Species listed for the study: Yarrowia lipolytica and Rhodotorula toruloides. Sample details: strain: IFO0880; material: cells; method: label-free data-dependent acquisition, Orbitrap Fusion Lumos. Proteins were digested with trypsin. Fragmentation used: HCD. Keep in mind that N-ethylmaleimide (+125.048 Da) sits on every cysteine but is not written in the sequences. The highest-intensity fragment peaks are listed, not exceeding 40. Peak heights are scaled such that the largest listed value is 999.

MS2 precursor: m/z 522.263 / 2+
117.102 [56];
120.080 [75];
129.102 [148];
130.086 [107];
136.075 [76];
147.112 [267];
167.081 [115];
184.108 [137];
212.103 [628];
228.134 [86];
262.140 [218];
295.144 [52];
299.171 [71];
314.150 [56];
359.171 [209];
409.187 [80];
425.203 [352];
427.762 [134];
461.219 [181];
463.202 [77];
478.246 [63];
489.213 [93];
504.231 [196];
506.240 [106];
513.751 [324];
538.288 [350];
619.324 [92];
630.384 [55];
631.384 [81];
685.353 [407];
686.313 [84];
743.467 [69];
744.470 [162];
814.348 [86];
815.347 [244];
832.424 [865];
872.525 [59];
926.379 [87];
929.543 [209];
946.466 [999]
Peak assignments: 946.466 [y7], 832.424 [y6], 212.103 [b2], 685.353 [y5], 425.203 [y3], 538.288 [y4], 513.751 [p-NH3²⁺], 147.112 [y1], 262.140 [y2], 359.171 [b3], 129.102 [y1-H2O], 184.108 [a2], 130.086 [y1-NH3], 506.240 [b4], 489.213 [b4-NH3], 619.324 [b5], 409.187 [int(NFF)], 136.075 [imm Y], 120.080 [imm F], 478.246 [a4], 295.144 [int(FF)]
Top hit: PNFFLYDK (confidence 0.99)
Monoisotopic mass: 1042.5124 Da
Share of listed intensity explained: 73%
Bonds covered: 7 of 7
Measured neutral mass: 1042.511 Da